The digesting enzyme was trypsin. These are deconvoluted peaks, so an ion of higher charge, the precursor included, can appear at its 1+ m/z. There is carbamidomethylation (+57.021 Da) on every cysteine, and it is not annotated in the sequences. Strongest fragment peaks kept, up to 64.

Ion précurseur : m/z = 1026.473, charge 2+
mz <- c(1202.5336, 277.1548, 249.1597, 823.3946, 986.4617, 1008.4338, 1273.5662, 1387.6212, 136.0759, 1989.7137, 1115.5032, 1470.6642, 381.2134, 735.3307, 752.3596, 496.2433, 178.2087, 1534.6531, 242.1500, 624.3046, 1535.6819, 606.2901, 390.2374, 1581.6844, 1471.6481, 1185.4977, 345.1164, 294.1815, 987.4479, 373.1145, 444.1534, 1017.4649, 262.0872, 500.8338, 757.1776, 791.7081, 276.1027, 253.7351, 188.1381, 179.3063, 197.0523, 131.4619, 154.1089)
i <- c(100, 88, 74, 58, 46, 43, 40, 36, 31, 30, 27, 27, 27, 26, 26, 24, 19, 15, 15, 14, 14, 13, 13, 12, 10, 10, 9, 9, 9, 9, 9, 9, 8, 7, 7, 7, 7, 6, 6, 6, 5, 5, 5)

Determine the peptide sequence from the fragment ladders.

The neutral mass is 2050.931 Da for the 2+ precursor at m/z 1026.473.

We read the y series from the C-terminus, starting from water plus a proton (19.018):
y2 294.1815: +275.1637 = possibly F + K
y3 381.2134: +87.0319 = S
y4 496.2433: +115.0299 = D
y5 624.3046: +128.0613 = Q
y6 752.3596: +128.0550 = Q
y7 823.3946: +71.0350 = A
y8 986.4617: +163.0671 = Y
y9 1115.5032: +129.0415 = E
y10 1202.5336: +87.0304 = S
y11 1273.5662: +71.0326 = A
y12 1387.6212: +114.0550 = N
y13 1534.6531: +147.0319 = M(+15.99)
Difference between MH+ and the last y ion: 517.29 = a gap, not read here

b series, read from the N-terminus, beginning at a proton (1.007):
b2 277.1548: +276.1475 = possibly L/I + Y
b3 390.2374: +113.0826 = L/I

Across the two ladders, b 390.2374 to the complement of y 1534.6531: 128.06 = Q

What the steps support is (276.1475 Da)LQM[Oxidation]NASEYAQQDS(275.1637 Da); they leave the rest open. Leu and Ile weigh the same, so both are written L.

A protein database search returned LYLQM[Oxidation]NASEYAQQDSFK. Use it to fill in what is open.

LY weighs 276.147, for the gap of 276.1475.
FK weighs 275.163, for the gap of 275.1637.
Whole peptide: calculated 2050.931 Da, measured 2050.931.

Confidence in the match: 99%
Interpreted peaks: y10 = 1202.5336; b2 = 277.1548; a2 = 249.1597; y7 = 823.3946; y8 = 986.4617; y11 = 1273.5662; y12 = 1387.6212; imm Y = 136.0759; y9 = 1115.5032; y3 = 381.2134; y6-NH3 = 735.3307; y6 = 752.3596; y4 = 496.2433; y13 = 1534.6531; internal LQ = 242.1500; y5 = 624.3046; y5-H2O = 606.2901; b3 = 390.2374; y10-NH3 = 1185.4977; y2 = 294.1815; prec-H2O++ = 1017.4649; internal M[Oxidation]N = 262.0872; internal QM[Oxidation] = 276.1027